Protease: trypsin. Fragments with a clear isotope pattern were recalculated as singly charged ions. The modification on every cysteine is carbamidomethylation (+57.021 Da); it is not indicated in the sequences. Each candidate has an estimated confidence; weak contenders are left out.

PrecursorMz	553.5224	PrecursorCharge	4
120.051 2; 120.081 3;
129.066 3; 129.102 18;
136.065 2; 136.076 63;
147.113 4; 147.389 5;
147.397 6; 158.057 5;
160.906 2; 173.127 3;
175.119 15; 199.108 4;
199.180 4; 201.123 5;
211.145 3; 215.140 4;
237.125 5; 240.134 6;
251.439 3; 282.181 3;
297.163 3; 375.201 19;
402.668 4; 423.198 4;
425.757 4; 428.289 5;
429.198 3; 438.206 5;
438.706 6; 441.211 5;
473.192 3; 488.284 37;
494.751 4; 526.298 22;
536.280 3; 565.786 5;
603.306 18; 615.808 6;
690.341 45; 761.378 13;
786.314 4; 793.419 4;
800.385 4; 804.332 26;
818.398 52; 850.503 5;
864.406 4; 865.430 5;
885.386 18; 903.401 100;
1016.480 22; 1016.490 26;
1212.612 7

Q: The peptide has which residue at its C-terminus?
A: R (arginine).

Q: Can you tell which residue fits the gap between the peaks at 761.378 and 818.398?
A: A residue mass of 57.021, that of glycine (G), matches the observed gap of 57.020.

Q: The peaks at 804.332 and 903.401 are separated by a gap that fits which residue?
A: The spacing comes out at 99.069. That corresponds to valine (V), residue mass 99.068.

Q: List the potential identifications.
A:
1) EHVHGDEVILTYGASDLAER - 99%

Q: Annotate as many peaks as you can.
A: [(129.066, "internal GA"), (136.076, "immonium Y"), (175.119, "y1"), (215.140, "internal LT"), (375.201, "y3"), (402.668, "b7++"), (429.198, "internal DLAE"), (488.284, "y4"), (603.306, "y5"), (615.808, "b11++"), (690.341, "y6"), (761.378, "y7"), (786.314, "b7-H2O"), (800.385, "y8-H2O"), (804.332, "b7"), (818.398, "y8"), (885.386, "b8-H2O"), (903.401, "b8"), (1016.480, "b9"), (1212.612, "b11-H2O")]

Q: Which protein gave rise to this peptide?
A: Translation initiation factor eIF2B subunit beta (LOC113492244, A0A7E5VAX0, Trichoplusia ni), residues 160 to 179.